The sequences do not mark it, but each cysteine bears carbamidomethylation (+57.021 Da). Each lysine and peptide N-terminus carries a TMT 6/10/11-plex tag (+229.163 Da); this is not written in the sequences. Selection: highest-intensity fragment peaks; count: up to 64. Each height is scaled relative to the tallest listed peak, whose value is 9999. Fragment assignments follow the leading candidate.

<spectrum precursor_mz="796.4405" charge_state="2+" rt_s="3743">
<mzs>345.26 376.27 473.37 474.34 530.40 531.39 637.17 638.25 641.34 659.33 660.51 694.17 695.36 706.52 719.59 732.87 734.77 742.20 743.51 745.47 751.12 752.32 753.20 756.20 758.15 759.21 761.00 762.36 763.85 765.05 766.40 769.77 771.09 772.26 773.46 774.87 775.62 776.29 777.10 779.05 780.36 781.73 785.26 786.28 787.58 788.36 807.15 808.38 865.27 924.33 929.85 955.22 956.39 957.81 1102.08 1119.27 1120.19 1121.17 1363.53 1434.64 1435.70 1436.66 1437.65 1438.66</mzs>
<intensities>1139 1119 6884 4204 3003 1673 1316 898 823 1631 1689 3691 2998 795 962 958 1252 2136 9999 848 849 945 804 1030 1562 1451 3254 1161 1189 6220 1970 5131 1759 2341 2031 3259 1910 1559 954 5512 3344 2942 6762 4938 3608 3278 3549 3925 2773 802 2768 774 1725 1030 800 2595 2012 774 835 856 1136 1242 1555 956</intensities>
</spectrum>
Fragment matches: 376.27 y1 +K | 473.37 y2 +P | 785.26 y5 +PSQ | 955.22 y7 +GL | 345.26 b1 +D | 637.17 b3 +EY | 694.17 b4 +G | 807.15 b5 +L | 1119.27 b8 +PSQ | 787.58 p-H2O++ | 1120.19 b8 M+1
Sequence: DEYGLPSQPK - secure, 99%
Modified residues: only the fixed ones; Formula: C66[13C]8H116N14[15N]2O22; Theoretical neutral mass: 1590.8659 Da; Precursor error: +0.3 ppm; Matched intensity: 23%; From protein: 5'-3' exoribonuclease 1 (XRN1, Q8IZH2); Position in protein: 1392-1401; Organism: Homo sapiens; Stretches of unproven order: E2-Y3, P6-Q8

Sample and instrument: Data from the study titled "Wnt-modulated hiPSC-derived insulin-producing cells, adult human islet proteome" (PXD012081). Species of origin: Homo sapiens. Sample details: run type: fraction series; material: hiPSC-derived pancreatic endocrine cells and adult pancreatic islets (mixed in TMT pool); extract: basic pH reversed-phase peptide fraction. The digesting enzyme was trypsin. Measured on Orbitrap Fusion (CID). The fragment scans are low resolution (about ±0.5 m/z).